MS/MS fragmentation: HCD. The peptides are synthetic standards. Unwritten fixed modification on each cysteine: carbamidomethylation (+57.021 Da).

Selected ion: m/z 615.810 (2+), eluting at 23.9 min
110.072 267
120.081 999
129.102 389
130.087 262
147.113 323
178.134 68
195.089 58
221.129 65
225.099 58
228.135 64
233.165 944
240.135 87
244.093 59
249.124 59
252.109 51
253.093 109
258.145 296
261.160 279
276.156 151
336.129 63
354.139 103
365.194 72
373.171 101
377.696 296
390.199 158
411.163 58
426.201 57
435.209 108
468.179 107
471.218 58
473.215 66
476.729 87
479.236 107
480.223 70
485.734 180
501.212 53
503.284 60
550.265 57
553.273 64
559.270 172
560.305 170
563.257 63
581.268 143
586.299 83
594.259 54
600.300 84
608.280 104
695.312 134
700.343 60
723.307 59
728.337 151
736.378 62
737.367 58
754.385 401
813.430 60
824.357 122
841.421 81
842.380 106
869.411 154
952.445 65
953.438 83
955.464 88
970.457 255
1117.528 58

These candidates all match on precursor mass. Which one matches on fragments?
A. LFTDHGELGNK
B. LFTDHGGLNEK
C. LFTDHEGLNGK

LFTDHGGLNEK, labeled B. The counts of b and y ions that match are 11 for A, 17 for B and 10 for C.

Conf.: 99%
Ions assigned:
y1 147.11
y2 276.16
y3 390.20
y4 503.28
y5 560.31
y7 754.39
y7++ 377.70
y8 869.41
y8++ 435.21
y9 970.46
y9++ 485.73
y10 1117.53
y10++ 559.27
b2 261.16
b7 728.34
b8 841.42
b9 955.46
y1-H2O 129.10
y1-NH3 130.09
y2-H2O 258.15
y3-NH3 373.17
y6-NH3 600.30
y7-H2O 736.38
y8-H2O++ 426.20
y9-H2O 952.45
y9-NH3 953.44
y9-H2O++ 476.73
y10-H2O++ 550.27
a2 233.17
a7 700.34
a8 813.43
int. HG 195.09
int. FT-CO 221.13
int. DH-CO 225.10
int. LN 228.14
int. NE 244.09
int. FT 249.12
int. HGG 252.11
int. DH 253.09
int. TDH-H2O 336.13
int. TDH 354.14
int. HGGL 365.19
int. TDHG 411.16
int. FTDH 501.21
immonium H 110.07
immonium F 120.08